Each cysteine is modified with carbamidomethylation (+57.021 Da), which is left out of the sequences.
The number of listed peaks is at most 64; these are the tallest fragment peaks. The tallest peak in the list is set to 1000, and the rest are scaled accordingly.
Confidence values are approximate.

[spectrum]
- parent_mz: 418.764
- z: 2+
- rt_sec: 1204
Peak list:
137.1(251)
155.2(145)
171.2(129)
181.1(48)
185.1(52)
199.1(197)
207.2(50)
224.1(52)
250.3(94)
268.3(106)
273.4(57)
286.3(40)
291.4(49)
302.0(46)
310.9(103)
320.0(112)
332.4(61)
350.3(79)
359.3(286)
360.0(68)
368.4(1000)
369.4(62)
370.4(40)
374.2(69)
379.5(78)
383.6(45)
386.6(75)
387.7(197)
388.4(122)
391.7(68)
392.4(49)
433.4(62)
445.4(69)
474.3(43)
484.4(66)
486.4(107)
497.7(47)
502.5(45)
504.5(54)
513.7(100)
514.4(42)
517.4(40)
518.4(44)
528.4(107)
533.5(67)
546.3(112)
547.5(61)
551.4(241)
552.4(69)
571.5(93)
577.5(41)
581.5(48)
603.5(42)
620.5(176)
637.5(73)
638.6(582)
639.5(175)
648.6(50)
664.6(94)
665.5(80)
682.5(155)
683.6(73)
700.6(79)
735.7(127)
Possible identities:
#1 TPSFLK[Label:13C(6)15N(2)]K[Label:13C(6)15N(2)] (very high, 99%)
Modified residues: a heavy SILAC label on K6 and a heavy SILAC label on K7 | Calculated mass: 835.5138 Da | Matched intensity: 58% | Bonds covered: 6 of 6 | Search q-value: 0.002 | Order taken from the database: none
What each peak is: 155.2 is y1 | 291.4 is y2 | 551.4 is y4 | 638.6 is y5 | 320.0 is y5++ | 735.7 is y6 | 368.4 is y6++ | 199.1 is b2 | 286.3 is b3 | 433.4 is b4 | 546.3 is b5 | 682.5 is b6 | 137.1 is y1-H2O | 273.4 is y2-H2O | 620.5 is y5-H2O | 181.1 is b2-H2O | 268.3 is b3-H2O | 528.4 is b5-H2O | 664.6 is b6-H2O | 171.2 is a2 | 552.4 is y4 isotope | 639.5 is y5 isotope | 683.6 is b6 isotope

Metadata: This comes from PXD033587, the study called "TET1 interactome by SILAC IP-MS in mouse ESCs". Sample origin: Mus musculus. The study asks whether TET1 has catalytic activity-independent functions at bivalent genes in mouse embryonic stem cells by mapping its protein interactome. FLAG-tagged TET1 immunoprecipitates were compared with empty-vector immunoprecipitates by SILAC, in two label-swapped biological replicates. FLAG immunoprecipitation, SDS elution, SDS-PAGE with 5-7 gel slices per lane, trypsin digestion; nano reverse-phase C18 LC, LTQ-Orbitrap Velos with CID; SILAC light versus heavy (Lys6 or Lys8/Arg10) label swap. Conditions of this sample: material: embryonic stem cells; silac mix: empty vector IP (light) vs Tet1 FLAG IP (heavy). Cleaved with trypsin. Fragment spectra were generated by CID and measured on LTQ Orbitrap Velos. Fragments were measured at unit resolution, so match them within 0.5 m/z.